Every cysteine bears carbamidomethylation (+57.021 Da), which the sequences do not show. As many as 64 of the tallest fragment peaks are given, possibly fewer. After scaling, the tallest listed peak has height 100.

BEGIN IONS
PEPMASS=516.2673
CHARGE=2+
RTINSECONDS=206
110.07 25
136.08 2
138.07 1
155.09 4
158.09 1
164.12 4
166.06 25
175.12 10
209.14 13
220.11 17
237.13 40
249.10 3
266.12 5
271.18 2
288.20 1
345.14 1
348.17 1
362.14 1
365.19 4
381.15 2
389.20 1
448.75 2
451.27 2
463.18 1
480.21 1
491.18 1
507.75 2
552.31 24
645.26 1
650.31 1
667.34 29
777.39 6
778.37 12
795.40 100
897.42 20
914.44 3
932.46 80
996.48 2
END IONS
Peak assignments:
175.12 y1
288.20 y2
451.27 y3
552.31 y4
667.34 y5
795.40 y6
932.46 y7
237.13 b2
365.19 b3
158.09 y1-NH3
271.18 y2-NH3
650.31 y5-NH3
777.39 y6-H2O
778.37 y6-NH3
389.20 y6-H2O(2+)
914.44 y7-H2O
348.17 b3-NH3
209.14 a2
507.75 precursor-NH3(2+)
266.12 int(HQ)
345.14 int(QDT)
381.15 int(HQD)
110.07 immonium H
136.08 immonium Y
Peptide: VHQDTYIR (99%)
Modifications: none
Precursor error: +0.4 ppm
Matched intensity: 82%
Bonds covered: 7 of 7
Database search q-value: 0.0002
Neutral mass: 1030.520 Da
Stretches of unproven order: none

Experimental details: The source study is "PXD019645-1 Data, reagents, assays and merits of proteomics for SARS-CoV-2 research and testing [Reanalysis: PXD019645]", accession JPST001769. Proteins were subjected to digestion with trypsin. Instrument | Orbitrap Fusion Lumos.